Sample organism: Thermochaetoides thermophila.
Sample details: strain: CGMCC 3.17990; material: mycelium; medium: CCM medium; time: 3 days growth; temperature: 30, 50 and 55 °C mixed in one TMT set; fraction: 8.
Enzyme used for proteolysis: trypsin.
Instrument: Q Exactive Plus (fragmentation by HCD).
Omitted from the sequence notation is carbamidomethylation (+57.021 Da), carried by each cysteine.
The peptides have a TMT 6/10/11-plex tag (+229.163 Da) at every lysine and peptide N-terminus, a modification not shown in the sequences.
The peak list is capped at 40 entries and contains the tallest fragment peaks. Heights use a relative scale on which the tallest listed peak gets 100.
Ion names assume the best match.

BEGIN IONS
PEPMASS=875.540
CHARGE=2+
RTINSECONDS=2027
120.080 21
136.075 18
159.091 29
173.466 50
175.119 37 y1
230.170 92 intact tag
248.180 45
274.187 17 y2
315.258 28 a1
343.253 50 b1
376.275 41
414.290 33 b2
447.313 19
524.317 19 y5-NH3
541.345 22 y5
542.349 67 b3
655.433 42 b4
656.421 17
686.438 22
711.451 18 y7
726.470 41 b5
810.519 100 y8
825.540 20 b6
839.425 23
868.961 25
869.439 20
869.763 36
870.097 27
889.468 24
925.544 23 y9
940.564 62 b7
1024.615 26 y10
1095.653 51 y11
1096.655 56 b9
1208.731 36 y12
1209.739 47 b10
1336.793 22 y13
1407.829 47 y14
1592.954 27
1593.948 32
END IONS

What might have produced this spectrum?
1. LAQLAVDVGLPAVVR | 99%